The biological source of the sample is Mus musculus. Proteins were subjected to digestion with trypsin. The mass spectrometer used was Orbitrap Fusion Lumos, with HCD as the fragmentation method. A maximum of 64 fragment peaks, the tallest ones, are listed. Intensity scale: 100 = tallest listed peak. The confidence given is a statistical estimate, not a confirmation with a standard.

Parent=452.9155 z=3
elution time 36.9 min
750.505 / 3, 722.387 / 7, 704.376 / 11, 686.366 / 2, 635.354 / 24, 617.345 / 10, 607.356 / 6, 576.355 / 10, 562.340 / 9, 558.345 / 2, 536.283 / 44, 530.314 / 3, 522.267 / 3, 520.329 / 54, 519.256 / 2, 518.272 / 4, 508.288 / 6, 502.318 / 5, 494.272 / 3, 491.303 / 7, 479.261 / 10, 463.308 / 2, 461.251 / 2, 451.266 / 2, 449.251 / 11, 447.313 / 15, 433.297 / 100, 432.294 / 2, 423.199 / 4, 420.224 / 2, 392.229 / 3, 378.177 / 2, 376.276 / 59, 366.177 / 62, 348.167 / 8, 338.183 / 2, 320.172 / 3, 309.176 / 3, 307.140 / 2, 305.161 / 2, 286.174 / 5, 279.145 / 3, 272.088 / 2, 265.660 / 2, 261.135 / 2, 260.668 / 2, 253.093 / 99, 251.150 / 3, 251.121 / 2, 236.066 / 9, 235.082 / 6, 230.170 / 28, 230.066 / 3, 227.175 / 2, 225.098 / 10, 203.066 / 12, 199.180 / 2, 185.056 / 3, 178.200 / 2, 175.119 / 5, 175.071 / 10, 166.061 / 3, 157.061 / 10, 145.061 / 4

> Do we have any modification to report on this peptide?
Yes, this peptide carries a TMT 6/10/11-plex tag on K11.

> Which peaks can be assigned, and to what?
145.061: internal-SG | 175.071: internal-SD-CO | 185.056: internal-SD-H2O | 199.180: internal-LL-CO | 203.066: internal-SD | 225.098: a2 | 227.175: internal-LL | 230.170: tag ion | 235.082: b2-H2O | 251.150: internal-HL | 253.093: b2 | 260.668: y3²⁺ | 309.176: b6-H2O²⁺ | 338.183: a3 | 348.167: b3-H2O | 366.177: b3 | 376.276: y1 | 433.297: y2 | 451.266: a4 | 461.251: b4-H2O | 479.261: b4 | 502.318: y3-H2O | 508.288: a5 | 518.272: b5-H2O | 520.329: y3 | 536.283: b5 | 607.356: a6 | 617.345: b6-H2O | 635.354: b6 | 704.376: b7-H2O | 722.387: b7

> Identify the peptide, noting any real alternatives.
DHLLGVSDSGK(tmt), very strong

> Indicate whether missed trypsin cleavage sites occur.
None.

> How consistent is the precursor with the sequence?
The mass error is -0.1 ppm, as the calculated m/z is 452.9155.

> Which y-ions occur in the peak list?
y1, y2 and y3.

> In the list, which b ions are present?
b2, b3, b4, b5, b6 and b7.